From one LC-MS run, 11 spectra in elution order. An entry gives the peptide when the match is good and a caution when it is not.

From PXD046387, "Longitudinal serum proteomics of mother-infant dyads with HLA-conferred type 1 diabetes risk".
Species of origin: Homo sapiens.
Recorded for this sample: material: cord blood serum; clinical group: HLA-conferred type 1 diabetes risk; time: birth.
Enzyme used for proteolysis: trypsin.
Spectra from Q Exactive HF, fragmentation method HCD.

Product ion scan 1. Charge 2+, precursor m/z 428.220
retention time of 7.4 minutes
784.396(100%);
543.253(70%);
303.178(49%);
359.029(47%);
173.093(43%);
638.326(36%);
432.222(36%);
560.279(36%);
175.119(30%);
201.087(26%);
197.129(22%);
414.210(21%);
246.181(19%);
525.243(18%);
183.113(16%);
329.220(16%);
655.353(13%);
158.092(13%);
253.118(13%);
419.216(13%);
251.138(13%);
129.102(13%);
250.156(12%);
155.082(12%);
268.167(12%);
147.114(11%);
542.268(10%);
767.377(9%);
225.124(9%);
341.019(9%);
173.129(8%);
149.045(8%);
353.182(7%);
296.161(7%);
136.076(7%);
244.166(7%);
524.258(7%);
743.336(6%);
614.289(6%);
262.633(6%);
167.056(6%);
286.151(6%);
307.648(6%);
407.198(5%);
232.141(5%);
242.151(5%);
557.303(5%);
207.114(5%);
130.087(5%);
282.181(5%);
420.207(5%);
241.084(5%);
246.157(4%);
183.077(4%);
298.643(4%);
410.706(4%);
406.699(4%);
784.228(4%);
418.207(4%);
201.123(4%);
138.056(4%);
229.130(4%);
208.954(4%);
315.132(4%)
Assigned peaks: no assignments
Leading candidate: none found

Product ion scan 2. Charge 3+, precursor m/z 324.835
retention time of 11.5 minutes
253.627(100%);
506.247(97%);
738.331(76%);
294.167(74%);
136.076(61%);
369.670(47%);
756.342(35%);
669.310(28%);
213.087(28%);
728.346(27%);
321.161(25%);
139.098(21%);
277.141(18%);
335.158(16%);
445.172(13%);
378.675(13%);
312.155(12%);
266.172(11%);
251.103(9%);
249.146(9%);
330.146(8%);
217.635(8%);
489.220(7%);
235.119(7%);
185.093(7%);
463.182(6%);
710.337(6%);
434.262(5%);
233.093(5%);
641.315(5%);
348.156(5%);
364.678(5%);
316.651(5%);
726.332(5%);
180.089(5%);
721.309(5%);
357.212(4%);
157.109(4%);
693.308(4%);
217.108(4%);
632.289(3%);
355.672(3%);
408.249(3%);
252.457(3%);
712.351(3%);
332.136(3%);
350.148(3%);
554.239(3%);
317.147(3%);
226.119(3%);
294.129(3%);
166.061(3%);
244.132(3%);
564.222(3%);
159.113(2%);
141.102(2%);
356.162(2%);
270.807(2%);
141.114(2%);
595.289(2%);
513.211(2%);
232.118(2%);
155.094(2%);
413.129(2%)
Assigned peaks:
294.167	b2 +RH
506.247	b4 +PD
253.627	b4++
669.310	b5 +Y
335.158	b5++
756.342	b6 +S
378.675	b6++
277.141	b2-NH3
489.220	b4-NH3
738.331	b6-H2O
369.670	b6-H2O++
266.172	a2
641.315	a5
728.346	a6
185.093	int. PD-CO
213.087	int. PD
233.093	int. YS-H2O
235.119	int. HP
251.103	int. YS
350.148	int. HPD
463.182	int. PDYS
513.211	int. HPDY
136.076	immonium Y
Leading candidate: RHPDYSVV
Posterior probability: 85%

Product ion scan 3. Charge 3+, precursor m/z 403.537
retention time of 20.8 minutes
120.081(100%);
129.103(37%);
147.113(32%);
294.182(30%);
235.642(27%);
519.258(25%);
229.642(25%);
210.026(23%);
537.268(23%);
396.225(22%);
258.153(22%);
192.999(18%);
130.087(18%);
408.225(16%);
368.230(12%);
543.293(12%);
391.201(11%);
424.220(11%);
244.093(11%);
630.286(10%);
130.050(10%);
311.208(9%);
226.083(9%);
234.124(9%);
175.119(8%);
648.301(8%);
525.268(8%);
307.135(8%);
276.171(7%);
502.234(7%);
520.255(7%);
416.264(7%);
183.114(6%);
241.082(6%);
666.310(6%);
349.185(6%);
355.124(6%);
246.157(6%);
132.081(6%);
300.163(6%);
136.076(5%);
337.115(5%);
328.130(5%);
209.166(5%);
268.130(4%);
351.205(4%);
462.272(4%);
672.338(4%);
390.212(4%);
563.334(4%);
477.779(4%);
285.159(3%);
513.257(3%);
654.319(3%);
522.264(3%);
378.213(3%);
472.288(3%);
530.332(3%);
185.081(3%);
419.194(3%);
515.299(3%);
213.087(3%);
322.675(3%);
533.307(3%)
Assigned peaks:
147.113	y1 +K
294.182	y2 +F
408.225	y3 +N
537.268	y4 +E
666.310	y5 +E
276.171	b2 +FK
543.293	b5 +D[Dehydrated]LG
672.338	b6 +E
129.103	y1-H2O
130.087	y1-NH3
390.212	y3-H2O
391.201	y3-NH3
519.258	y4-H2O
648.301	y5-H2O
522.264	y9-H2O++
654.319	b6-H2O
515.299	a5
226.083	int. EN-H2O
244.093	int. EN
268.130	int. D[Dehydrated]LG
396.225	int. KD[Dehydrated]LG
120.081	immonium F
Leading candidate: FKD[Dehydrated]LGEENFK
Posterior probability: 75%
Lower-ranked matches: FKDLGE[Dehydrated]ENFK [5%]
Positional isomers that this scan does not fully resolve.

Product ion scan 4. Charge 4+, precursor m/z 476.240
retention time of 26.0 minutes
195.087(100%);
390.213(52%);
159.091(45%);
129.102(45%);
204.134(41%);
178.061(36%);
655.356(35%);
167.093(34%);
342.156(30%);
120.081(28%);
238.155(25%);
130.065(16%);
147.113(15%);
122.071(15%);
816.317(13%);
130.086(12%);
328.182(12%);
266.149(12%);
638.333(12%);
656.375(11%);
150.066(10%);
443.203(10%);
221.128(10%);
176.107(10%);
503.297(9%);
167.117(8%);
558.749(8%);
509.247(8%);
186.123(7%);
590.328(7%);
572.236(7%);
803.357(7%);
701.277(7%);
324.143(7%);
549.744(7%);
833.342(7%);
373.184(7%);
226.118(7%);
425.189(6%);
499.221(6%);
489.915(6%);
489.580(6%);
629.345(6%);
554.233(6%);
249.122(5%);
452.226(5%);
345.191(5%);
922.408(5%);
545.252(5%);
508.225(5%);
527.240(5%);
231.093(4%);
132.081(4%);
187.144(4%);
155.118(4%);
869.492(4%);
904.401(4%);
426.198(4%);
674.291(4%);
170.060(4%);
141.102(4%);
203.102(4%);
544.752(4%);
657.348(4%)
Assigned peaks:
147.113	y1 +K
204.134	y2 +G
390.213	y3 +W
503.297	y4 +L
590.328	y5 +S
195.087	b2 +GH
342.156	b3 +F
443.203	b4 +T
816.317	b7 +EED
508.225	b9++ +KA
558.749	b10++ +T
129.102	y1-H2O
130.086	y1-NH3
186.123	y2-H2O
373.184	y3-NH3
655.356	y6-H2O
328.182	y6-H2O++
869.492	y8-H2O
324.143	b3-H2O
425.189	b4-H2O
554.233	b5-H2O
499.221	b9-H2O++
549.744	b10-H2O++
167.093	a2
221.128	int. FT-CO
249.122	int. FT
120.081	immonium F
159.091	immonium W
Leading candidate: GHFTEEDKATIT[Dehydrated]SLWGK
Posterior probability: 80%
Lower-ranked matches: GHFTEEDKAT[Dehydrated]ITSLWGK [5%]
Positional isomers that this scan does not fully resolve.

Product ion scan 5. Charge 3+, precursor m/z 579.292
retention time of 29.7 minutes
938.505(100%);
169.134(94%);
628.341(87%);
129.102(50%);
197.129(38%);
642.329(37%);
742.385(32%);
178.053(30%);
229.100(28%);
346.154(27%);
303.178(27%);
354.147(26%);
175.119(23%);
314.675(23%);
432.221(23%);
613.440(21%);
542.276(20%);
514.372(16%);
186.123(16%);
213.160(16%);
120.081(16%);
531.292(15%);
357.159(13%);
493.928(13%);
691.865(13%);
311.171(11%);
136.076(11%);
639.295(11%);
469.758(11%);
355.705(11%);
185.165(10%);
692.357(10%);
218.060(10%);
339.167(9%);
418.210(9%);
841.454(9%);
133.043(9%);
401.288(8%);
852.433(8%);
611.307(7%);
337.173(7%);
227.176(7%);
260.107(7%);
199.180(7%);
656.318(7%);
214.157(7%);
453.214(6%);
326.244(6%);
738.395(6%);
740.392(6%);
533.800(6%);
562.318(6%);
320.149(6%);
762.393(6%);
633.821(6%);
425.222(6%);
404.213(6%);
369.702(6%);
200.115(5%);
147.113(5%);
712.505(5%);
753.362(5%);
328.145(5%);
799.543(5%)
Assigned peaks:
175.119	y1 +R
303.178	y2 +Q
432.221	y3 +E
531.292	y4 +V
628.341	y5 +P
314.675	y5++
742.385	y6 +N
841.454	y7 +V
938.505	y8 +P
469.758	y8++
533.800	y9++ +K
562.318	y10++ +G
642.329	y11++ +C[Carbamidomethyl]
691.865	y12++ +V
740.392	y13++ +P
493.928	y13+++
354.147	b3 +C[Pyro-carbamidomethyl]LP
453.214	b4 +V
633.821	y11-NH3++
229.100	a2
425.222	a4
169.134	int. PV-CO
186.123	int. GK
197.129	int. PV
218.060	int. C[Carbamidomethyl]G
260.107	int. VC[Carbamidomethyl]
311.171	int. PVN
346.154	int. C[Carbamidomethyl]GK
357.159	int. PVC[Carbamidomethyl]
542.276	int. PVC[Carbamidomethyl]GK
133.043	immonium C(cam)
Leading candidate: C[Pyro-carbamidomethyl]LPVC[Carbamidomethyl]GKPVNPVEQR
Posterior probability: 75%

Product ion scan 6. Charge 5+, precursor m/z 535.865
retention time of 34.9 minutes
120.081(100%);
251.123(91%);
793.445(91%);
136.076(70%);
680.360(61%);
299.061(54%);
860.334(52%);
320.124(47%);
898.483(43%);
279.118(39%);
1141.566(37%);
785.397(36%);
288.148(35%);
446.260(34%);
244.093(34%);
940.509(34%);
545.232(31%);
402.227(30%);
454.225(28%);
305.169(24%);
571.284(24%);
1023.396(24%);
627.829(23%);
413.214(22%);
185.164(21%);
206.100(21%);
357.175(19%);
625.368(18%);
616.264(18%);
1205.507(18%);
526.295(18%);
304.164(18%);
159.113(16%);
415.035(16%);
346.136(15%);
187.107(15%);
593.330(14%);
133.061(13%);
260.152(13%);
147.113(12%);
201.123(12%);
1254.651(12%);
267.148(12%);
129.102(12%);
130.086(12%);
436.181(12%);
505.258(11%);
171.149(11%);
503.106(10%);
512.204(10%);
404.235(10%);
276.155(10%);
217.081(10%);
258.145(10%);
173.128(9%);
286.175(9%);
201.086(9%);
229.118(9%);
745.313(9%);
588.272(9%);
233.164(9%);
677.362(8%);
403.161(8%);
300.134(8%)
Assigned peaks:
147.113	y1 +K
276.155	y2 +E
413.214	y3 +H
526.295	y4 +L
625.368	y5 +V
785.397	y6 +C[Carbamidomethyl]
898.483	y7 +L
1141.566	y9 +N[Deamidated]Q
571.284	y9++
1254.651	y10 +L
627.829	y10++
677.362	y11++ +V
288.148	b2 +RM
545.232	b4 +PC[Carbamidomethyl]
616.264	b5 +A
745.313	b6 +E
860.334	b7 +D
1023.396	b8 +Y
512.204	b8++
129.102	y1-H2O
130.086	y1-NH3
258.145	y2-H2O
505.258	y8-NH3++
1205.507	b10-H2O
260.152	a2
588.272	a5
286.175	int. SVV
357.175	int. LN[Deamidated]Q
136.076	immonium Y
Leading candidate: RMPC[Carbamidomethyl]AEDYLSVVLN[Deamidated]QLC[Carbamidomethyl]VLHEK
Posterior probability: 75%
Lower-ranked matches: RMPC[Carbamidomethyl]AEDYLSVVLNQ[Deamidated]LC[Carbamidomethyl]VLHEK [25%]
Positional isomers that this scan does not fully resolve.

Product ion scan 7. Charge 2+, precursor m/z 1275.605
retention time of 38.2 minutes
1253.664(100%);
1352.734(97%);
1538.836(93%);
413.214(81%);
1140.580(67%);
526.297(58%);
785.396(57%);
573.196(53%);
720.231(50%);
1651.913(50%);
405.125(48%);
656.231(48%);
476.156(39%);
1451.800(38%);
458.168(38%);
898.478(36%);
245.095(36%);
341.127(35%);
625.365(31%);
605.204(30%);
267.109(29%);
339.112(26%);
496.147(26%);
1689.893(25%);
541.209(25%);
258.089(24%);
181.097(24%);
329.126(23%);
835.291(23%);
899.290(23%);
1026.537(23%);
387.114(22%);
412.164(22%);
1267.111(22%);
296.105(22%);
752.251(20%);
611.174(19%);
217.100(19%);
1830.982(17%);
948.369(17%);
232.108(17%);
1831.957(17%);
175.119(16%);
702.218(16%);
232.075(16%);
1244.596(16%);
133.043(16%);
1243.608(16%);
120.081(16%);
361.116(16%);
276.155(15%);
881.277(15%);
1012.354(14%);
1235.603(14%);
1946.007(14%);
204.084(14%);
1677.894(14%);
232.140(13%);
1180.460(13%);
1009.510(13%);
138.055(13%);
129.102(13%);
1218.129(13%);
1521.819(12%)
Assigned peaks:
276.155	y2 +EK
413.214	y3 +H
526.297	y4 +L
625.365	y5 +V
785.396	y6 +C[Carbamidomethyl]
898.478	y7 +L
1026.537	y8 +Q
1140.580	y9 +N
1253.664	y10 +L
1352.734	y11 +V
1451.800	y12 +V
1538.836	y13 +S
1651.913	y14 +L
899.290	b7
129.102	y1-H2O
1009.510	y8-NH3
1521.819	y13-NH3
881.277	b7-H2O
1180.460	b10-H2O
232.075	int. C[Carbamidomethyl]A
258.089	int. PC[Carbamidomethyl]
267.109	int. HE
329.126	int. PC[Carbamidomethyl]A
361.116	int. C[Carbamidomethyl]AE
458.168	int. PC[Carbamidomethyl]AE
573.196	int. PC[Carbamidomethyl]AED
133.043	immonium C(cam)
Leading candidate: M[Dioxidation]PC[Carbamidomethyl]AEDYLSVVLNQLC[Carbamidomethyl]VLHEK
Posterior probability: 85%

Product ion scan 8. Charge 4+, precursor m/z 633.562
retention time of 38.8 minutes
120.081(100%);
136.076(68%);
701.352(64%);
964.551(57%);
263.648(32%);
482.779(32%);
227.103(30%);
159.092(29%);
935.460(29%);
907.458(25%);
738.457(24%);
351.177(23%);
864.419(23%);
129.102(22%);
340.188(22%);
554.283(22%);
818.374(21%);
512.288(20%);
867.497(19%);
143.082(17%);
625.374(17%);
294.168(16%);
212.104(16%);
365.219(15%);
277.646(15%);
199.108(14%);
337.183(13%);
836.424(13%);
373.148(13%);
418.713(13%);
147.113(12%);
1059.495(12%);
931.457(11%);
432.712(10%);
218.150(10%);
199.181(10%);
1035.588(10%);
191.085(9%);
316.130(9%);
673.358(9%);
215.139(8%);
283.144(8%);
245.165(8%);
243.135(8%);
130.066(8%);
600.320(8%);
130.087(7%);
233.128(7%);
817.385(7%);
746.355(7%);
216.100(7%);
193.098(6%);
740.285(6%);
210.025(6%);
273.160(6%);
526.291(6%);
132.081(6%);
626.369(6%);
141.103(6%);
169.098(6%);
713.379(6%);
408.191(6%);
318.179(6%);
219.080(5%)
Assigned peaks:
147.113	y1 +K
746.355	y6
817.385	y7 +A
1059.495	y9 +NQ
219.080	b2 +SM
818.374	b8
931.457	b9 +I
129.102	y1-H2O
130.087	y1-NH3
191.085	a2
120.081	immonium F
159.092	immonium W
Leading candidate: SMGGKEDLIWELLNQAQ[Deamidated]EHFGK
Posterior probability: 80%

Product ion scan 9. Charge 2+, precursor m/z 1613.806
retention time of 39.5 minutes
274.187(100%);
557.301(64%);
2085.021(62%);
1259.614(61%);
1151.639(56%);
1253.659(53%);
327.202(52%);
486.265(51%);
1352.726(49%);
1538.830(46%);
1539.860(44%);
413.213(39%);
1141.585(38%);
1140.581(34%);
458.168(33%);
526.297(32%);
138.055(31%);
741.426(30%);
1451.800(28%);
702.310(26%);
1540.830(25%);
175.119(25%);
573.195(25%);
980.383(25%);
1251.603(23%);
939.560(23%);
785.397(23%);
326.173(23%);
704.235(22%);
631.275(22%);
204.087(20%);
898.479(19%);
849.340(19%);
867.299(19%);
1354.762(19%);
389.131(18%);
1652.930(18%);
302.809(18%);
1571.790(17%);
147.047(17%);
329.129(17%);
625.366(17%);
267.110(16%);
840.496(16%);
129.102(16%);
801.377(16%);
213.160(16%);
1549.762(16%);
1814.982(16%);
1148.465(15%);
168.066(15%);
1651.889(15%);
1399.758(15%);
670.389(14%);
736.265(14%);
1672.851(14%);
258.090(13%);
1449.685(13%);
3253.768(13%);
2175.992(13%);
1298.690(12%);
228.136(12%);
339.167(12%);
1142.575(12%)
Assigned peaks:
175.119	y1 +R
274.187	y2 +V
486.265	y4 +PD
557.301	y5 +A
670.389	y6 +I
741.426	y7 +A
840.496	y8 +V
939.560	y9 +V
1151.639	y11 +PD
1298.690	y12 +F
1399.758	y13 +T
1571.790	y15 +GD
1672.851	y16 +T
2085.021	y19 +PWE
213.160	b2 +VI
327.202	b3 +N
1141.585	b11
326.173	int. PLD
631.275	int. PLDSM[Oxidation]A
Leading candidate: VINLPLDSM[Oxidation]AAPWETGDTFPDVVAIAPDVR selected as M+1
Posterior probability: 90%

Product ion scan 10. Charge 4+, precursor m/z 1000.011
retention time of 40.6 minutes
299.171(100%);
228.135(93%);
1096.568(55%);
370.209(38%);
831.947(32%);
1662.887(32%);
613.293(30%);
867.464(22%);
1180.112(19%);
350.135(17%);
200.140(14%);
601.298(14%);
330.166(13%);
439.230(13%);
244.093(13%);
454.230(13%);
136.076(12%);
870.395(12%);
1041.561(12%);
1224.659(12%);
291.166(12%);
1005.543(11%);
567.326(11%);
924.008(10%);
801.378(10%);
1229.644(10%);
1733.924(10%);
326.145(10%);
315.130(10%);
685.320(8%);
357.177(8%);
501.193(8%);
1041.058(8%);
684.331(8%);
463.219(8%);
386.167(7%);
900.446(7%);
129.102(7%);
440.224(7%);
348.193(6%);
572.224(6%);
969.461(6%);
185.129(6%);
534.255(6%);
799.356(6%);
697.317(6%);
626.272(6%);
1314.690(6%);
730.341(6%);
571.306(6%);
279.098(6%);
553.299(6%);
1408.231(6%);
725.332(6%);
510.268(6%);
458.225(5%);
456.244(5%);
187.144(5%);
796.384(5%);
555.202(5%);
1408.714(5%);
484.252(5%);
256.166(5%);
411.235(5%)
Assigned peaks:
291.166	y3 +GSK
454.230	y4 +Y
601.298	y5 +F
730.341	y6 +E
801.378	y7 +A
900.446	y8 +V
1096.568	y10 +PV
1224.659	y11 +K
1662.887	y15
831.947	y15++
1733.924	y16 +A
867.464	y16++
924.008	y17++ +L
1005.543	y18++ +Y
1041.058	y19++ +A
1180.112	y21++ +YD
1229.644	y22++ +V
1314.690	y24++ +GL
228.135	b2 +[Carbamyl]-AI
299.171	b3 +A
370.209	b4 +A
484.252	b5 +N
613.293	b6 +E
684.331	b7 +A
799.356	b8 +D
870.395	b9 +A
969.461	b10 +V
129.102	y1-H2O
200.140	a2
185.129	int. IA
244.093	int. NE
256.166	int. IAA
279.098	int. YD
315.130	int. ANE
326.145	int. PNN
330.166	int. TLD
348.193	int. AYL
350.135	int. YDA
357.177	int. ADAV
386.167	int. AANE
439.230	int. PNNL
463.219	int. DAYL
567.326	int. PNNLK
136.076	immonium Y
1041.561	y19++ isotope
Leading candidate: [Carbamyl]-AIAANEADAVTLDAGLVYDAYLAPNNLKPVVAEFYGSK
Posterior probability: 90%

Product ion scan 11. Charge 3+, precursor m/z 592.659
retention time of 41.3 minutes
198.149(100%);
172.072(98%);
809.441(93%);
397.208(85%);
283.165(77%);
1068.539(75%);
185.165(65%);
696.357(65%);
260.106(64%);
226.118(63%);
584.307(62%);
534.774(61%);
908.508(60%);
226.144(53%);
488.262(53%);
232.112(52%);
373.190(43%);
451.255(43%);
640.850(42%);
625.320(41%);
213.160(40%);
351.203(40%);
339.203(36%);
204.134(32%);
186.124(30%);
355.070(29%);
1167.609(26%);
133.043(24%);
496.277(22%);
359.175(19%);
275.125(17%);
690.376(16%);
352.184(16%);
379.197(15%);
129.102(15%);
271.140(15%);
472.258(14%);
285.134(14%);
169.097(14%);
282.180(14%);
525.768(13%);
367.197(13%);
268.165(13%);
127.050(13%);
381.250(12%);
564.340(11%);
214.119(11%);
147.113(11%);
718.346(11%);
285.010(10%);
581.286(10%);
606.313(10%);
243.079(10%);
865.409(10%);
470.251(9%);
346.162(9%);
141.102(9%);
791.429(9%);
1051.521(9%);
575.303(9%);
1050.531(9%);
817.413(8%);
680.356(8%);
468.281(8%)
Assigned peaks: no assignments
Leading candidate: none found